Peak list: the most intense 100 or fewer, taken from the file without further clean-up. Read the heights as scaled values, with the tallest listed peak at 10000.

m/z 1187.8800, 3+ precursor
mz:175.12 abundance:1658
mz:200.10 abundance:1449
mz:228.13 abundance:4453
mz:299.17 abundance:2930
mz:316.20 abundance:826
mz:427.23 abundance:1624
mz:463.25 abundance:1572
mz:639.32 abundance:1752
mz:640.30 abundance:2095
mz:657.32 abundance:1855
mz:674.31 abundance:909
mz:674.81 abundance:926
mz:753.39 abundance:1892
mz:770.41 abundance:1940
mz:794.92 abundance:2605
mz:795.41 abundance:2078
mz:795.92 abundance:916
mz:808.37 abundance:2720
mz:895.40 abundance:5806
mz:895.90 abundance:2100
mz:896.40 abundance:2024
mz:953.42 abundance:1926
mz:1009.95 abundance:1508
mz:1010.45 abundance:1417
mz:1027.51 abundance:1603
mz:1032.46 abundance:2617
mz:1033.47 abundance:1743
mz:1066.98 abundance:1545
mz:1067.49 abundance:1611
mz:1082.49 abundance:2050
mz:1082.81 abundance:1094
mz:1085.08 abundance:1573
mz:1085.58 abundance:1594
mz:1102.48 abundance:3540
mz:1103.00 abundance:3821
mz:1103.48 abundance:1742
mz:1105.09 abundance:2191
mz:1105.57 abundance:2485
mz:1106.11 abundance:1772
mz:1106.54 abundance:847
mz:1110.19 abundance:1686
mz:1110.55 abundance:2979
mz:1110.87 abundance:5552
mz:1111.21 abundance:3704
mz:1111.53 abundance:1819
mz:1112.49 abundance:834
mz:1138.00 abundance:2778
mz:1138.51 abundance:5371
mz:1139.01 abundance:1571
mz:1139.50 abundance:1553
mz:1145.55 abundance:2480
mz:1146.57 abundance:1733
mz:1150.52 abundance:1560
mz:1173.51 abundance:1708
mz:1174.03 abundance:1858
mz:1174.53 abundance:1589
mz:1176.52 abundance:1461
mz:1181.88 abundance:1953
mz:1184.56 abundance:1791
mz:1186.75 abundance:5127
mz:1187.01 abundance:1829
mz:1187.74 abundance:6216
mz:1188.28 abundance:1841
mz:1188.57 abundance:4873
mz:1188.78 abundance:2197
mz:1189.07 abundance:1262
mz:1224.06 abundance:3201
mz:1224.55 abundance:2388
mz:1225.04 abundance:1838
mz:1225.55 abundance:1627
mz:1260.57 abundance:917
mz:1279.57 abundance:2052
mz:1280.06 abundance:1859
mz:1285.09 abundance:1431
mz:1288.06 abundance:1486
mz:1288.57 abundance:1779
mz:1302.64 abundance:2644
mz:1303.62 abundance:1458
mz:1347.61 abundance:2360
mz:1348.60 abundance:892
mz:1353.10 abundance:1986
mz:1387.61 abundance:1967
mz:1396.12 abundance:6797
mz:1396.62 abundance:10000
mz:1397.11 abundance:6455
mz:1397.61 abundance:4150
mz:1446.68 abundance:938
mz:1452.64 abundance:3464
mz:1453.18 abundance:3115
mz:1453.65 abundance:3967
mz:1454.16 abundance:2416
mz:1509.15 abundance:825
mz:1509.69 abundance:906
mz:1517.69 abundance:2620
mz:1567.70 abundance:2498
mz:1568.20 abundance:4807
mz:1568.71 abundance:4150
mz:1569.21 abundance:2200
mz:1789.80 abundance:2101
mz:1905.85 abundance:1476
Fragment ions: 200.10 int AQ, 228.13 b2, 299.17 b3, 427.23 b4, 463.25 y4, 639.32 b6-H2O, 640.30 b6-NH3, 657.32 b6, 674.31 y12 2+, 674.81 y12 2+ iso1, 753.39 b7-NH3, 770.41 b7, 808.37 y7, 895.40 y8, 896.40 y8 iso1, 1032.46 y9, 1033.47 y9 iso1, 1102.48 y21 2+, 1138.00 y22 2+, 1138.51 y22 2+ iso1, 1139.01 y22 2+ iso2, 1139.50 y22 2+ iso3, 1145.55 y10, 1173.51 y23 2+, 1181.88 precursor-NH3 3+, 1224.06 y24 2+, 1260.57 y11, 1279.57 y25-NH3 2+, 1288.06 y25 2+, 1288.57 y25 2+ iso1, 1347.61 y12, 1387.61 y27-NH3 2+, 1396.12 y27 2+, 1396.62 y27 2+ iso1, 1397.11 y27 2+ iso2, 1397.61 y27 2+ iso3, 1446.68 y13, 1452.64 y28 2+, 1567.70 y30 2+, 1568.20 y30 2+ iso1, 1568.71 y30 2+ iso2, 1569.21 y30 2+ iso3, 1789.80 y17
Proposed sequence: LNAQTEISEQTAAGELDGGNDVSDLHSSEETNTK with an M+1 precursor
Reliability: 90%
Elemental formula: C143H230N42O64
Theoretical neutral mass: 3559.6034 Da
Share of listed intensity explained: 50%
Bond coverage: 19 of 33
Protein's organism: Homo sapiens
Neutral mass: 3560.618 Da (M+1 peak)

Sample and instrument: Sampled organism(s): Homo sapiens. Protease used: trypsin. Note that fragmentation was by HCD.